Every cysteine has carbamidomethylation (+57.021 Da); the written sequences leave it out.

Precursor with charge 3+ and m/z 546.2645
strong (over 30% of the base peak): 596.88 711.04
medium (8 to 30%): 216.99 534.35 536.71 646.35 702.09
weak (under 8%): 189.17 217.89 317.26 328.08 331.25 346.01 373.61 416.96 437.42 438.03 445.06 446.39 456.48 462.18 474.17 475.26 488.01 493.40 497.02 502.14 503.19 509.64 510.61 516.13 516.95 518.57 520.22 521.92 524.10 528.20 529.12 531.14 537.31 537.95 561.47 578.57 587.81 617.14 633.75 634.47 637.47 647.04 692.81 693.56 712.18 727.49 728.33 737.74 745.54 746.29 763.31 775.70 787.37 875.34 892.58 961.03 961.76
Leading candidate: SEEVATKEESTEAVK
Estimated confidence: firm, 99%
Modified residues: none | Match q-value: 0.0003
What each peak is: y13(2+) at 711.04, y11(2+) at 596.88, y12(2+) at 646.35, y13-H2O(2+) or y13-NH3(2+) at 702.09, b2 at 216.99, b10-H2O(2+) at 536.71, y9(2+) at 510.61, b3 at 346.01, b5 at 516.13, b4 at 445.06, b3-H2O at 328.08, y7 at 763.31, b5 isotope at 516.95

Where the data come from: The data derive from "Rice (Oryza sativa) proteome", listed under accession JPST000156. Organism of origin: Oryza sativa. Shotgun proteogenomics of undifferentiated cultured rice cells to build a proteome database that maps peptides to the rice genome and finds novel gene features. Tryptic digests were analysed unfractionated or after strong cation exchange or isoelectric focusing fractionation. The sample: material: undifferentiated cultured cells; extract: tryptic digest; fraction: IEF fraction 1. The protease here was trypsin. The instrument was LTQ Orbitrap. MS2 resolution: low (0.5 m/z tolerance).